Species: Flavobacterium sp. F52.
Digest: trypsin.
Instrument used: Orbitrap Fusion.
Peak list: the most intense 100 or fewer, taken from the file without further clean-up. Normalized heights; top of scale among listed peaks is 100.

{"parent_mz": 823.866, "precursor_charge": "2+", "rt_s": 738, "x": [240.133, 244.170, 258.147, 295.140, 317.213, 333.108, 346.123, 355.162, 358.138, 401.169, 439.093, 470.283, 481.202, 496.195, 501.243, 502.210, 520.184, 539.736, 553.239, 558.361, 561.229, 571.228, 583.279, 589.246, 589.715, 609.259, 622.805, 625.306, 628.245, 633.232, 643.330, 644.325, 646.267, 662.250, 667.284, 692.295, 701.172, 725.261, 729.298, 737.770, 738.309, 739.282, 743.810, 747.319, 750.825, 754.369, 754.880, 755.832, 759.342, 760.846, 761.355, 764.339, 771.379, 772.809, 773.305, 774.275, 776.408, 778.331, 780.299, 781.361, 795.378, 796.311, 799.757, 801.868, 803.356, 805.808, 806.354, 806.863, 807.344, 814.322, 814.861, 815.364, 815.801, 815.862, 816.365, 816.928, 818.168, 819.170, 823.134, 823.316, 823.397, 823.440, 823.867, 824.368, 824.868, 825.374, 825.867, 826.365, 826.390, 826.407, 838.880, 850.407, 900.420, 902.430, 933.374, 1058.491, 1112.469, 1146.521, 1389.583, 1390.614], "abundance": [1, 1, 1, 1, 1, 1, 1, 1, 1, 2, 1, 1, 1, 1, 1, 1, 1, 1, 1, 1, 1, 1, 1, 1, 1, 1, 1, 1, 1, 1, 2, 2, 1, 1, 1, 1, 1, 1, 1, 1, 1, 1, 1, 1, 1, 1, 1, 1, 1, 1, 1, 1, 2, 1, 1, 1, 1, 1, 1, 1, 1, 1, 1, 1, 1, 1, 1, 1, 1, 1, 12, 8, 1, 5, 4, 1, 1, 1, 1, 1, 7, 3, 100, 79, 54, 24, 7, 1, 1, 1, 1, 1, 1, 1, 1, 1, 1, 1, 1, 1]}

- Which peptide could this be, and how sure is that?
  EKDESGTEGAGGGPMPK - high

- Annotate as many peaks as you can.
  823.867,precursor++
824.368,precursor++ isotope
824.868,precursor++ 2nd isotope
825.374,precursor++ 3rd isotope
814.861,precursor-H2O++
815.364,precursor-H2O++ isotope
815.862,precursor-H2O++ 2nd isotope
816.365,precursor-H2O++ 3rd isotope
771.379,y9+
643.330,y7+
502.210,b4+
589.246,b5+
759.342,y16++
900.420,y10+
1058.491,y12+
355.162,b3-H2O+
747.319,b7+
1389.583,y15+
646.267,b6+
240.133,b2-H2O+
933.374,b9+
244.170,y2+
258.147,b2+
628.245,b6-H2O+
501.243,y11++
571.228,b5-H2O+
750.825,b16++
729.298,b7-H2O+
754.369,y9-NH3+

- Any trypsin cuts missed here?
  Cleavage was missed after K2, for a total of 1.

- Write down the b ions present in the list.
  b2, b4, b5, b6, b7, b9 and b16.